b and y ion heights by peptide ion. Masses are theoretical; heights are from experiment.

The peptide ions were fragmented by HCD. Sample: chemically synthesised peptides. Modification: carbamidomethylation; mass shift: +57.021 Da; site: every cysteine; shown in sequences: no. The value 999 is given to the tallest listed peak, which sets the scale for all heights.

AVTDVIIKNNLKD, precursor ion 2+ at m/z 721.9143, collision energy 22
m/z:636.8615 h:999 label:y11++
m/z:486.2558 h:604 label:b5
m/z:262.1397 h:480 label:y2
m/z:599.3399 h:448 label:b6
m/z:957.5728 h:448 label:y8
m/z:844.4887 h:444 label:y7
m/z:731.4046 h:415 label:y6
m/z:1181.6888 h:384 label:b11
m/z:387.1874 h:358 label:b4
m/z:712.4240 h:298 label:b7
m/z:655.3956 h:284 label:b12++
m/z:603.3097 h:243 label:y5
m/z:171.1128 h:197 label:b2
m/z:586.3377 h:159 label:y10++
m/z:528.8242 h:137 label:y9++
m/z:1272.7158 h:89 label:y11
m/z:272.1605 h:89 label:b3
m/z:591.3481 h:86 label:b11++
m/z:1056.6411 h:78 label:y9
m/z:1068.6047 h:77 label:b10
m/z:686.3958 h:77 label:y12++
m/z:534.8060 h:76 label:b10++
m/z:375.2238 h:67 label:y3
m/z:1171.6681 h:51 label:y10
m/z:489.2667 h:51 label:y4
m/z:840.5189 h:36 label:b8

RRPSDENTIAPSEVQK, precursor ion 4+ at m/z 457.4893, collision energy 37
m/z:478.7309 h:999 label:b8++
m/z:428.2070 h:800 label:b7++
m/z:306.6642 h:569 label:b5++
m/z:687.3672 h:435 label:y6
m/z:371.1855 h:294 label:b6++
m/z:344.1872 h:239 label:y6++
m/z:590.3144 h:222 label:y5
m/z:758.4043 h:172 label:y7
m/z:535.2729 h:135 label:b9++
m/z:374.2398 h:117 label:y3
m/z:275.1714 h:111 label:y2
m/z:357.1844 h:87 label:b9+++
m/z:147.1128 h:75 label:y1
m/z:503.2824 h:63 label:y4
m/z:379.7058 h:62 label:y7++
m/z:570.7914 h:52 label:b10++
m/z:612.3212 h:41 label:b5
m/z:313.2095 h:31 label:b2
m/z:855.4067 h:19 label:b7
m/z:249.1508 h:15 label:b4++
m/z:319.4897 h:14 label:b8+++
m/z:956.4544 h:11 label:b8
m/z:157.1084 h:8 label:b2++

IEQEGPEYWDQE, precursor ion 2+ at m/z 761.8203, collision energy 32
m/z:243.1339 h:999 label:b2
m/z:148.0604 h:725 label:y1
m/z:276.1190 h:597 label:y2
m/z:371.1925 h:477 label:b3
m/z:391.1460 h:408 label:y3
m/z:946.4153 h:333 label:b8
m/z:783.3519 h:314 label:b7
m/z:500.2351 h:248 label:b4
m/z:577.2253 h:235 label:y4

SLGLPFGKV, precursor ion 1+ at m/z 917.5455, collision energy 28
m/z:547.3239 h:999 label:y5
m/z:258.1448 h:105 label:b3
m/z:717.4294 h:103 label:y7
m/z:303.2027 h:80 label:y3
m/z:800.4665 h:67 label:b8
m/z:615.3501 h:44 label:b6
m/z:660.4079 h:43 label:y6
m/z:371.2289 h:42 label:b4
m/z:450.2711 h:41 label:y4
m/z:672.3715 h:40 label:b7
m/z:246.1812 h:27 label:y2
m/z:468.2816 h:25 label:b5
m/z:201.1234 h:19 label:b2
m/z:830.5134 h:9 label:y8

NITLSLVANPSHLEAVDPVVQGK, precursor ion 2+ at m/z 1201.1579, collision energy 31
m/z:627.3824 h:999 label:y6
m/z:431.2613 h:355 label:y4
m/z:332.1928 h:323 label:y3
m/z:1774.9333 h:277 label:b17
m/z:1475.7853 h:274 label:y14
m/z:1660.8654 h:231 label:y16
m/z:742.4094 h:225 label:y7
m/z:228.1343 h:206 label:b2
m/z:204.1343 h:164 label:y2
m/z:529.2980 h:128 label:b5
m/z:329.1819 h:127 label:b3
m/z:741.4505 h:119 label:b7
m/z:1589.8282 h:95 label:y15
m/z:1659.9065 h:87 label:b16
m/z:912.5149 h:84 label:y9
m/z:1041.5575 h:71 label:y10
m/z:642.3821 h:69 label:b6
m/z:1489.8009 h:67 label:b14
m/z:442.2660 h:65 label:b4
m/z:1759.9337 h:62 label:y17
m/z:1247.6743 h:62 label:b12
m/z:812.4876 h:60 label:b8
m/z:1154.6416 h:60 label:y11
m/z:1360.7583 h:52 label:b13
m/z:841.4778 h:49 label:y8
m/z:830.9363 h:44 label:y16++
m/z:980.5286 h:44 label:y19++
m/z:1378.7325 h:43 label:y13
m/z:1560.8380 h:41 label:b15
m/z:1291.7004 h:40 label:y12
m/z:147.1128 h:38 label:y1
m/z:1087.5944 h:36 label:y21++
m/z:937.0125 h:35 label:y18++
m/z:738.3963 h:32 label:y14++
m/z:1037.0706 h:32 label:y20++
m/z:880.4705 h:32 label:y17++
m/z:1971.0546 h:27 label:b19
m/z:1873.0178 h:20 label:y18
m/z:926.5306 h:20 label:b9
m/z:986.0309 h:17 label:b19++

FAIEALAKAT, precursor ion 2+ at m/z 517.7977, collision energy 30
m/z:219.1128 h:999 label:b2
m/z:574.3559 h:530 label:y6
m/z:703.3985 h:491 label:y7
m/z:319.1976 h:307 label:y3
m/z:816.4825 h:296 label:y8
m/z:390.2347 h:270 label:y4
m/z:503.3188 h:198 label:y5
m/z:332.1969 h:185 label:b3
m/z:120.0655 h:149 label:y1
m/z:408.7449 h:127 label:y8++
m/z:887.5197 h:103 label:y9
m/z:532.2766 h:85 label:b5
m/z:191.1026 h:79 label:y2
m/z:461.2395 h:77 label:b4
m/z:645.3607 h:44 label:b6
m/z:716.3978 h:39 label:b7
m/z:915.5298 h:35 label:b9
m/z:422.7500 h:12 label:b8++
m/z:352.2029 h:10 label:y7++
m/z:844.4927 h:9 label:b8
m/z:458.2686 h:7 label:b9++
m/z:444.2635 h:7 label:y9++
m/z:252.1630 h:6 label:y5++

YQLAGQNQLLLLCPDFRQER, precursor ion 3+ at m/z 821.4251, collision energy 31
m/z:1086.0731 h:999 label:y18++
m/z:292.1292 h:995 label:b2
m/z:1029.5311 h:882 label:y17++
m/z:994.0125 h:861 label:y16++
m/z:901.4725 h:281 label:y14++
m/z:735.3896 h:247 label:y5
m/z:405.2133 h:200 label:b3
m/z:780.4218 h:174 label:y12++
m/z:723.8798 h:167 label:y11++
m/z:175.1190 h:159 label:y1
m/z:667.3377 h:139 label:y10++
m/z:844.4510 h:125 label:y13++
m/z:965.5018 h:102 label:y15++
m/z:368.1985 h:93 label:y5++
m/z:554.2537 h:87 label:y8++
m/z:610.7957 h:41 label:y9++
m/z:474.2383 h:38 label:y7++

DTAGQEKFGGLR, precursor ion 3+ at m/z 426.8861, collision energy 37
m/z:175.1190 h:999 label:y1
m/z:549.3143 h:592 label:y5
m/z:402.2459 h:565 label:y4
m/z:677.4093 h:192 label:y6
m/z:217.0819 h:170 label:b2
m/z:806.4519 h:137 label:y7
m/z:345.2245 h:83 label:y3
m/z:496.2696 h:68 label:y9++
m/z:288.2030 h:59 label:y2
m/z:531.7881 h:40 label:y10++
m/z:339.2083 h:33 label:y6++

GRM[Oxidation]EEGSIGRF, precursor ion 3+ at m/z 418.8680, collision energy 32
m/z:379.2088 h:999 label:y3
m/z:492.2929 h:437 label:y4
m/z:636.3464 h:404 label:y6
m/z:490.2079 h:258 label:b4
m/z:579.3250 h:244 label:y5
m/z:361.1653 h:127 label:b3
m/z:214.1299 h:119 label:b2
m/z:763.3040 h:119 label:b7
m/z:676.2719 h:93 label:b6
m/z:619.2504 h:82 label:b5
m/z:166.0863 h:48 label:y1
m/z:245.6076 h:39 label:b4++
m/z:246.6501 h:30 label:y4++
m/z:765.3890 h:29 label:y7
m/z:322.1874 h:24 label:y2
m/z:310.1288 h:15 label:b5++
m/z:181.0863 h:14 label:b3++
m/z:290.1661 h:11 label:y5++

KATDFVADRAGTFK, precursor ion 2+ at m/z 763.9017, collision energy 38
m/z:865.4526 h:999 label:y8
m/z:1111.5895 h:994 label:y10
m/z:964.5211 h:817 label:y9
m/z:679.3886 h:783 label:y6
m/z:1398.7012 h:536 label:y13
m/z:1327.6641 h:483 label:y12
m/z:200.1394 h:449 label:b2
m/z:147.1128 h:394 label:y1
m/z:1226.6165 h:392 label:y11
m/z:416.2140 h:297 label:b4
m/z:294.1812 h:262 label:y2
m/z:848.4149 h:239 label:b8
m/z:662.3508 h:235 label:b6
m/z:794.4155 h:226 label:y7
m/z:523.2875 h:189 label:y5
m/z:301.1870 h:189 label:b3
m/z:452.2504 h:167 label:y4
m/z:556.2984 h:126 label:y10++
m/z:1380.6907 h:123 label:b13
m/z:664.3357 h:96 label:y12++
m/z:563.2824 h:85 label:b5
m/z:613.8118 h:62 label:y11++
m/z:699.8542 h:60 label:y13++
m/z:395.2289 h:58 label:y3
m/z:617.3148 h:47 label:b12++
m/z:690.8489 h:44 label:b13++

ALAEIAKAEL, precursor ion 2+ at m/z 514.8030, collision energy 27
m/z:844.4775 h:999 label:y8
m/z:185.1284 h:795 label:b2
m/z:644.3978 h:559 label:y6
m/z:531.3137 h:538 label:y5
m/z:773.4404 h:420 label:y7
m/z:385.2082 h:331 label:b4
m/z:256.1656 h:265 label:b3
m/z:460.2766 h:198 label:y4
m/z:897.5040 h:182 label:b9
m/z:132.1019 h:155 label:y1
m/z:768.4614 h:77 label:b8
m/z:422.7424 h:71 label:y8++
m/z:498.2922 h:68 label:b5
m/z:569.3293 h:45 label:b6
m/z:479.2844 h:43 label:y9++
m/z:322.7025 h:27 label:y6++
m/z:332.1816 h:21 label:y3
m/z:957.5615 h:18 label:y9
m/z:449.2556 h:18 label:b9++
m/z:261.1445 h:11 label:y2
m/z:387.2238 h:9 label:y7++
m/z:384.7343 h:5 label:b8++

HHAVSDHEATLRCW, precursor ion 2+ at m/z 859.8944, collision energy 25
m/z:791.3650 h:999 label:y13++
m/z:275.1251 h:743 label:b2
m/z:1444.6638 h:403 label:y12
m/z:1072.4993 h:265 label:y8
m/z:647.2896 h:215 label:b6
m/z:1274.5582 h:170 label:y10
m/z:445.2306 h:160 label:b4
m/z:346.1622 h:125 label:b3
m/z:1373.6267 h:115 label:y11
m/z:722.8355 h:93 label:y12++
m/z:806.3978 h:86 label:y6
m/z:677.8342 h:70 label:b12++
m/z:757.8495 h:58 label:b13++
m/z:913.3911 h:49 label:b8
m/z:1187.5262 h:47 label:y9
m/z:735.3607 h:41 label:y5
m/z:935.4404 h:39 label:y7
m/z:521.2289 h:38 label:y3
m/z:784.3485 h:32 label:b7
m/z:634.3130 h:25 label:y4
m/z:984.4282 h:24 label:b9
m/z:1581.7227 h:23 label:y13
m/z:532.2626 h:21 label:b5
m/z:687.3170 h:15 label:y11++
m/z:365.1278 h:12 label:y2

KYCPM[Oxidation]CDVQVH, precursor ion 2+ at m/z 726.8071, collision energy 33
m/z:156.0768 h:999 label:y1
m/z:255.1452 h:238 label:y2
m/z:452.1962 h:192 label:b3
m/z:1001.4179 h:113 label:y8
m/z:971.3420 h:66 label:b7
m/z:482.2722 h:66 label:y4
m/z:501.2126 h:64 label:y8++
m/z:292.1656 h:62 label:b2
m/z:581.2279 h:60 label:y9++
m/z:383.2037 h:58 label:y3
m/z:1070.4104 h:58 label:b8
m/z:1198.4690 h:55 label:b9
m/z:757.3298 h:46 label:y6
m/z:1297.5374 h:29 label:b10
m/z:597.2991 h:26 label:y5
m/z:486.1746 h:25 label:b7++
m/z:696.2844 h:25 label:b5
m/z:1161.4486 h:22 label:y9
m/z:904.3652 h:17 label:y7
m/z:535.7088 h:13 label:b8++
m/z:348.6458 h:11 label:b5++
m/z:856.3150 h:10 label:b6
m/z:1324.5118 h:9 label:y10
m/z:452.6862 h:8 label:y7++
m/z:599.7381 h:7 label:b9++